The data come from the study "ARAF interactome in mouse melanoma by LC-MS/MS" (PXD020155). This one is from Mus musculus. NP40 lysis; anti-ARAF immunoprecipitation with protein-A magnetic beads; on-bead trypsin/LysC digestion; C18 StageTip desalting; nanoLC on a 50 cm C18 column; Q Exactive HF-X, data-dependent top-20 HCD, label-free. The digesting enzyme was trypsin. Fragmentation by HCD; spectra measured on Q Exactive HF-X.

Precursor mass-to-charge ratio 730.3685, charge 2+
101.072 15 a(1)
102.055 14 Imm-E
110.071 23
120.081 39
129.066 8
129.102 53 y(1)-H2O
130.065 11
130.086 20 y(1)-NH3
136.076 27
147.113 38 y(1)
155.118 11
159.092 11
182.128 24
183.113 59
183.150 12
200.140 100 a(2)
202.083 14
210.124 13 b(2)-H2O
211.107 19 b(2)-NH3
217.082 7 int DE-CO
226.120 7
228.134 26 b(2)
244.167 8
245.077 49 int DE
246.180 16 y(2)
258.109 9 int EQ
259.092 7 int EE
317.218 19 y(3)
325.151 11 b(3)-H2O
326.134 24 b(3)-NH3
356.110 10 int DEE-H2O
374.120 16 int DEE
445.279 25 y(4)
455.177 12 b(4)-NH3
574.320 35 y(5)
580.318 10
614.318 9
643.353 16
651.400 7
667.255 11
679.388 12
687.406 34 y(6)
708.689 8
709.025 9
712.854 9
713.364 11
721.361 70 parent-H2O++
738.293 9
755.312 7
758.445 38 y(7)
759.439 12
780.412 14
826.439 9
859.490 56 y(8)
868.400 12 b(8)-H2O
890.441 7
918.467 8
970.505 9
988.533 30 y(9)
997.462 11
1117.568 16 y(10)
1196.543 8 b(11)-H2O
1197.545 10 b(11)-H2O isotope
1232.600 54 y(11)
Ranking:
- QVDEETALEQAVK, 99%
Formula: C61H102N16O25; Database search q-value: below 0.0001; Precursor neutral mass: 1458.722 Da; Order not fixed by the main ion series: Q1-V2